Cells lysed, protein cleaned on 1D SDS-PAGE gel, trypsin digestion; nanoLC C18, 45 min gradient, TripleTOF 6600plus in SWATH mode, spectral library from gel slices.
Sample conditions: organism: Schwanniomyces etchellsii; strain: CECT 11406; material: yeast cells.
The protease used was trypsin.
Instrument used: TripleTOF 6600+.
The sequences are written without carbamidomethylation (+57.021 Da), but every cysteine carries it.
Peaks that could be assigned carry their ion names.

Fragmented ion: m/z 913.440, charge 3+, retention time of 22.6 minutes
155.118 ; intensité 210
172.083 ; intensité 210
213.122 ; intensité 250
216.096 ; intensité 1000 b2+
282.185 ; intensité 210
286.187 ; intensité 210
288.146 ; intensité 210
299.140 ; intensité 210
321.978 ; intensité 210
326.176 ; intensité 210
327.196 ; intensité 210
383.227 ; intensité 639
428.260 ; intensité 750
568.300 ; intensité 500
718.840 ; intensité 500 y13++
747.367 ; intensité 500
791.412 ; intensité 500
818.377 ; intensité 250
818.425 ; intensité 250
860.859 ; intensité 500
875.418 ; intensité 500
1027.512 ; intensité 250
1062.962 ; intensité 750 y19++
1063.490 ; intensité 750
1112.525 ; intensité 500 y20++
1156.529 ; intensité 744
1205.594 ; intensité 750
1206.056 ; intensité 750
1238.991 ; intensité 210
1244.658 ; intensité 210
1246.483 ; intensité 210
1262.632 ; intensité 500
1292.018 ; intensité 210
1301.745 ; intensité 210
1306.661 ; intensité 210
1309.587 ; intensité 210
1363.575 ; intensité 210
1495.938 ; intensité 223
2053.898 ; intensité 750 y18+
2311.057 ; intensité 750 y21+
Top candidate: TNLVSVAPEVYEKGCCSSPEDGLVK
Certainty: 90%
Not ruled out: n/a
Matched intensity: 26%; Stretches of unproven order: T1-N2, L3-V4, P8-E12, K13-K25